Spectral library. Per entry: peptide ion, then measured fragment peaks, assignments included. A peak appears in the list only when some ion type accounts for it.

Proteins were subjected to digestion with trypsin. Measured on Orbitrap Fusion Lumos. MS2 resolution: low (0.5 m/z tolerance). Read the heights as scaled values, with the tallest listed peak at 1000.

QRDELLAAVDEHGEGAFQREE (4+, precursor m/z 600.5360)
378.31 64 b6²⁺
413.73 44 b7²⁺
433.33 40 y3
529.32 201 b4
561.36 76 y4
580.50 165 y10²⁺
635.80 52 y11-H2O²⁺
642.43 633 b5
644.60 114 y11²⁺
702.55 373 y12²⁺
708.38 100 y5
727.48 70 a6
738.41 45 b6-NH3
752.09 542 y13²⁺
755.46 316 b6
787.59 774 y14²⁺
814.10 93 y15-H2O²⁺
823.09 1000 y15²⁺
826.49 136 b7
836.45 122 y7
846.66 54 b16²⁺
879.67 136 y16²⁺
897.48 117 b8
965.44 61 y8
1022.49 305 y9
1159.54 92 y10
1403.63 51 y12
Confidence: 0.99